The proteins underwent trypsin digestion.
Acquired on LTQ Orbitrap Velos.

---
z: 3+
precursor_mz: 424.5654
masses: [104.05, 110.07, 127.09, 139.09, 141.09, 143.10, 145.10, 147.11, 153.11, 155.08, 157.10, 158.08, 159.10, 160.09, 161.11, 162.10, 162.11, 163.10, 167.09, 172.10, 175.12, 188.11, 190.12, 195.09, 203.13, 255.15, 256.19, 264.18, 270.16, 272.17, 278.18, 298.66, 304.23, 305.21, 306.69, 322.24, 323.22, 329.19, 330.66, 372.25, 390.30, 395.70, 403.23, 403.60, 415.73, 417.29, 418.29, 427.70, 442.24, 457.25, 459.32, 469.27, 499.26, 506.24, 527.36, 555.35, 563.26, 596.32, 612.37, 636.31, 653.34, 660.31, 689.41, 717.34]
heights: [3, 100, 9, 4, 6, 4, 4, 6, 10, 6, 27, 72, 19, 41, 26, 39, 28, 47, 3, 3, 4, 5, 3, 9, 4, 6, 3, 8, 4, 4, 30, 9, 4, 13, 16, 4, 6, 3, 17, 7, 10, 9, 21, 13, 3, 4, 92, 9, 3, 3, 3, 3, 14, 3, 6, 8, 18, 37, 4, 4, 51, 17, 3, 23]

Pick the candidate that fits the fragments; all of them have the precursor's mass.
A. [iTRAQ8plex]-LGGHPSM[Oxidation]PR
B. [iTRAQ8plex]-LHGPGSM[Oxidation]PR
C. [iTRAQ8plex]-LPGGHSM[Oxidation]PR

[iTRAQ8plex]-LHGPGSM[Oxidation]PR, option B. Matched b and y ions: 5 for A, 13 for B and 5 for C.

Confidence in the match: firm
Peak annotations: 175.12 y1 | 272.17 y2 | 506.24 y4 | 563.26 y5 | 660.31 y6 | 330.66 y6^2+ | 717.34 y7 | 427.70 y8^2+ | 418.29 b1 | 555.35 b2 | 278.18 b2^2+ | 612.37 b3 | 306.69 b3^2+ | 255.15 y2-17 | 442.24 y4-64 | 499.26 y5-64 | 596.32 y6-64 | 298.66 y6-64^2+ | 653.34 y7-64 | 395.70 y8-64^2+ | 390.30 a1 | 527.36 a2 | 403.23 p-64^3+ | 104.05 immonium M | 110.07 immonium H